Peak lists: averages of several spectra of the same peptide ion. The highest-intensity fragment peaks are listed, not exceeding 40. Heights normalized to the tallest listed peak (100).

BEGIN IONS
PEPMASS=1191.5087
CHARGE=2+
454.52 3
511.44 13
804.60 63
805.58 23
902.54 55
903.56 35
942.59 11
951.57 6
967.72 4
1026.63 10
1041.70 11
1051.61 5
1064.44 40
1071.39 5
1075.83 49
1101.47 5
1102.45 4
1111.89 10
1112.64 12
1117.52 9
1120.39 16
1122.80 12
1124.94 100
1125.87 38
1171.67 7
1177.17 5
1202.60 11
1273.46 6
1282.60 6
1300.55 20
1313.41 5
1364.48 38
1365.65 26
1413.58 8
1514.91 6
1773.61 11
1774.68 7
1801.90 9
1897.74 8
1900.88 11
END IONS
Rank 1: (+28.03)-LSSS(+79.97)PQC(+57.02)TLSGSS(+79.97)PPVGS(+79.97)LPK(+28.03) (50%) / (+28.03)-LSS(+79.97)SPQC(+57.02)TLSGSS(+79.97)PPVGS(+79.97)LPK(+28.03) (15%) / (+28.03)-LS(+79.97)SSPQC(+57.02)TLSGSS(+79.97)PPVGS(+79.97)LPK(+28.03) (10%) / (+28.03)-LSSS(+79.97)PQC(+57.02)TLSGS(+79.97)SPPVGS(+79.97)LPK(+28.03) (5%)
These differ only in where the modification sits.
Peaks accounted for (first sequence):
- y8, 902.54
- y12, 1300.55
- y13, 1413.58
- y14, 1514.91
- b12, 1313.41
- b16, 1773.61
- y4-H3PO4, 454.52
- y5-H3PO4, 511.44
- y8-H3PO4, 804.60
- y9-H2O, 1051.61
- y12-H3PO4, 1202.60
- y12-H2O, 1282.60
- y17-H3PO4, 1801.90
- y20-H2O++, 1111.89
- b8-H2O, 951.57
- b9-H2O, 1064.44
- b10-H3PO4, 1071.39
- y8 13C, 903.56
- b16 13C, 1774.68

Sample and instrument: The specimen is from Arabidopsis thaliana. The spectra were recorded with CID fragmentation. MS2 resolution: low (0.5 m/z tolerance).